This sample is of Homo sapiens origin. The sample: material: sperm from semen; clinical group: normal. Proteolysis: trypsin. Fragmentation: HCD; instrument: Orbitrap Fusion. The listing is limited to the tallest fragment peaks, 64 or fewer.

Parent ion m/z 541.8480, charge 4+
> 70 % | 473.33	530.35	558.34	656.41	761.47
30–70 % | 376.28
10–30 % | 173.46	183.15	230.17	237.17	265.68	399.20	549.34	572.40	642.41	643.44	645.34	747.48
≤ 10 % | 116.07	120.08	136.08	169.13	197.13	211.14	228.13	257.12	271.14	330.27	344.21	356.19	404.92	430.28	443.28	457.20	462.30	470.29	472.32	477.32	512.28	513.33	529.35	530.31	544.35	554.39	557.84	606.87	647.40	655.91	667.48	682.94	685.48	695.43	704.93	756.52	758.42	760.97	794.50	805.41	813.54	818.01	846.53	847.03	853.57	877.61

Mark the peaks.
473.33 is y2 | 656.41 is b8++ | 558.34 is b6++ | 530.35 is y3 | 761.47 is b10++ | 376.28 is y1 | 237.17 is y2++ | 643.44 is y4 | 645.34 is b4 | 230.17 is cleaved tag | 265.68 is y3++ | 549.34 is b6-H2O++ | 183.15 is internal-PL-CO | 169.13 is internal-PV-CO | 211.14 is internal-PL | 704.93 is b9++ | 443.28 is b2 | 818.01 is b11++ | 606.87 is b7++ | 647.40 is b8-H2O++ | 853.57 is y6 | 847.03 is b12++ isotope | 344.21 is b1 | 530.31 is b3 | 756.52 is y5 | 197.13 is internal-PV | 667.48 is internal-LK[TMT6plex]PV | 758.42 is b5 | 554.39 is internal-K[TMT6plex]PV | 846.53 is b12++

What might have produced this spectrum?
[TMT6plex]-NVSN[Deamidated]LK[TMT6plex]PVPLIGPK[TMT6plex]
Assignment confidence: almost certain, 99%
Runners-up: -

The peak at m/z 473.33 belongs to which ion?
m/z 473.33 is labelled y2, which refers to the last 2 residues (PK), charge 1+.